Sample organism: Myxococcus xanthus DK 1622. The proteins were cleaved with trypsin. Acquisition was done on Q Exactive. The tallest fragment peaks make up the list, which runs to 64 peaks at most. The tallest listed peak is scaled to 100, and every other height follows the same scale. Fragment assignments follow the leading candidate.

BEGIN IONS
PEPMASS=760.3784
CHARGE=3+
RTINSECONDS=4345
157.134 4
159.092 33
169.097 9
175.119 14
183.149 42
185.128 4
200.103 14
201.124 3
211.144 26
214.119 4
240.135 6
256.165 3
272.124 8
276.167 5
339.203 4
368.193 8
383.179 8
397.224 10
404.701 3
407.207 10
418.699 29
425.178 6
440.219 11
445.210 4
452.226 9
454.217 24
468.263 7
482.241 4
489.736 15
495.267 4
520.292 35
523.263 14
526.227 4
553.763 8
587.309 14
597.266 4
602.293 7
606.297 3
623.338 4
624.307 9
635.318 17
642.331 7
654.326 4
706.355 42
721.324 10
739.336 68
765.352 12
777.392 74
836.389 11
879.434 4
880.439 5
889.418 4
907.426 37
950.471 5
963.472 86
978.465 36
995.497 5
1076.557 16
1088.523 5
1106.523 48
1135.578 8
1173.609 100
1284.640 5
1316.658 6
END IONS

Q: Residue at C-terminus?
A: R = arginine.

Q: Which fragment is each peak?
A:
1173.609 y10
963.472 y8
777.392 y7
739.336 b8
1106.523 b12
706.355 y6
183.149 PL-CO internal
907.426 b10
978.465 b11
520.292 y4
159.092 Imm-W
418.699 b9++
211.144 PL internal
454.217 b10++
635.318 y5
1076.557 y9
489.736 b11++
523.263 b6
587.309 y10++
175.119 y1
200.103 AQ internal
836.389 b9
407.207 y3
721.324 b8-H2O
397.224 PLW internal
624.307 b7
169.097 PA internal
452.226 b5
553.763 b12++
368.193 PAAQ internal
642.331 y11-H2O++
602.293 b13++
468.263 PLWA internal
240.135 PAA internal
1316.658 b14
425.178 HATD internal
276.167 y2
950.471 a11
1284.640 y11-NH3
654.326 PLWAAD internal
214.119 b3
495.267 a6
889.418 b10-H2O
339.203 QPL internal
879.434 a10
482.241 y8++
445.210 b10-H2O++
606.297 b7-H2O

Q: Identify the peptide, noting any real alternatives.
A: AAATHATDPAAQPLWAADIMTR - 0.99

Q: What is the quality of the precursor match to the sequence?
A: We calculate m/z 760.3794, so the error is -1.4 ppm.

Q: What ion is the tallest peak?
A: For m/z 1173.609, the assignment is y10: the last 10 residues (PLWAADIMTR), charge 1+.

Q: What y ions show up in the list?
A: y1, y2, y3, y4, y5, y6, y7, y8, y9 and y10.

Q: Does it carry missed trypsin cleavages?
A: There are none.